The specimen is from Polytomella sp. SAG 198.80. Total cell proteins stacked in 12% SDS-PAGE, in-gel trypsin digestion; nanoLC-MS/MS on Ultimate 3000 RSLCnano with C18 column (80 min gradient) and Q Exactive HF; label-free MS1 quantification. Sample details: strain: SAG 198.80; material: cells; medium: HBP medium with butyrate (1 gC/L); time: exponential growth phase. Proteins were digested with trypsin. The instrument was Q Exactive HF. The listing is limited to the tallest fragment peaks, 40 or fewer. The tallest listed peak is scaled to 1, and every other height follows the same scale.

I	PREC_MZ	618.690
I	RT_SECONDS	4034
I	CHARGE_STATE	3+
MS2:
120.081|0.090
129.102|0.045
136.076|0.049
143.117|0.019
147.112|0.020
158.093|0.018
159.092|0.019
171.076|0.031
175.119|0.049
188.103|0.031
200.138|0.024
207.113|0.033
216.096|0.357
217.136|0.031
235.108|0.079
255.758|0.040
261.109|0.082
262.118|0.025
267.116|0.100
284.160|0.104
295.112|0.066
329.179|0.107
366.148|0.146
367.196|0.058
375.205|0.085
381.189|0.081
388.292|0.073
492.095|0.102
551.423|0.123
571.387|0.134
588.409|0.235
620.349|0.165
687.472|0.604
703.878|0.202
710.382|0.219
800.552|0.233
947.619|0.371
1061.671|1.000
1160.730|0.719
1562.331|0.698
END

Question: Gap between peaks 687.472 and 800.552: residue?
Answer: Difference 113.080, in line with leucine or isoleucine (L/I) (residue mass 113.084).

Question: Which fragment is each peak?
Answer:
* 147.112 = y1
* 388.292 = y3
* 588.409 = y5
* 687.472 = y6
* 800.552 = y7
* 947.619 = y8
* 1061.671 = y9
* 1160.730 = y10
* 216.096 = b2
* 329.179 = b3
* 129.102 = y1-H2O
* 571.387 = y5-NH3
* 188.103 = a2
* 207.113 = YA-CO internal
* 235.108 = YA internal
* 262.118 = NF internal
* 267.116 = MY-CO internal
* 295.112 = MY internal
* 366.148 = MYA internal
* 120.081 = imm(F)
* 136.076 = imm(Y)

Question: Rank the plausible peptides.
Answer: TNIMYAVNFLVSLLKK - near certain, 99%